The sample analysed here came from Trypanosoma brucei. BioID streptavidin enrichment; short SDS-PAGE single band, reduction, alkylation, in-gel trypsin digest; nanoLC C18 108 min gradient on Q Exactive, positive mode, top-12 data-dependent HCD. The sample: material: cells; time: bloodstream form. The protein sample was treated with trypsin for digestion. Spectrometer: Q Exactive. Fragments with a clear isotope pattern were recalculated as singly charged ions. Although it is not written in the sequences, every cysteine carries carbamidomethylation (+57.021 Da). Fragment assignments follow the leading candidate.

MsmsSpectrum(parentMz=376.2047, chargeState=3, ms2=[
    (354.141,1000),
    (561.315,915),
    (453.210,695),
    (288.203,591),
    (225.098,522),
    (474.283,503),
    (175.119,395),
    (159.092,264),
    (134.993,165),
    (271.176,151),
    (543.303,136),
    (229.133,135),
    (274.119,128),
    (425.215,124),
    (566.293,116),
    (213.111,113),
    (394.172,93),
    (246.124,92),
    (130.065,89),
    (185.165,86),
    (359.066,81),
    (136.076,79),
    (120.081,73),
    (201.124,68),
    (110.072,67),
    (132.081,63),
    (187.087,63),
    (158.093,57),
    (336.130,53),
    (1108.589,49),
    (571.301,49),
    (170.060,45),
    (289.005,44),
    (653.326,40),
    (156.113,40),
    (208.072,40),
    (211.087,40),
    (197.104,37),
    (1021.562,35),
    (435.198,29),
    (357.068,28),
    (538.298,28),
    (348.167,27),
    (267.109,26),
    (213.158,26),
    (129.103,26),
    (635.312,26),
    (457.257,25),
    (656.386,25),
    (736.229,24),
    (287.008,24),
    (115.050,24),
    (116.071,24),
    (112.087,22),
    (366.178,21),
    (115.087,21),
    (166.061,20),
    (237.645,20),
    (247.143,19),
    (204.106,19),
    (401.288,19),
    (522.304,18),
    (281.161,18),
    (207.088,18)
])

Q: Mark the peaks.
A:
354.141,b3
561.315,y4
453.210,b4
288.203,y2
225.098,b2
474.283,y3
175.119,y1
159.092,immonium W
271.176,y2-NH3
543.303,y4-H2O
229.133,y3-NH3++
274.119,internal SW
425.215,a4
566.293,b5
246.124,internal SW-CO
185.165,internal VL-CO
201.124,internal LS
110.072,immonium H
158.093,y1-NH3
336.130,b3-H2O
653.326,b6
197.104,a2
1021.562,y8-H2O
435.198,b4-H2O
538.298,a5
348.167,internal HEV-H2O
267.109,internal HE
213.158,internal VL
635.312,b6-H2O
457.257,y3-NH3
656.386,y5-H2O
112.087,immonium R-NH3
366.178,internal HEV
237.645,y3++
281.161,y4++
207.088,b2-H2O

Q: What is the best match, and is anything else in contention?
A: SHEVLSWLR
Match confidence: confident, 99%
Not ruled out: none found

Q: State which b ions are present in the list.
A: b2, b3, b4, b5 and b6.

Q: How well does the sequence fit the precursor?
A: The mass error is -0.7 ppm, as the calculated m/z is 376.2050.

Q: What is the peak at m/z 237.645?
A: That's y3++ at m/z 237.645, in other words the last 3 residues (WLR), charge 2+.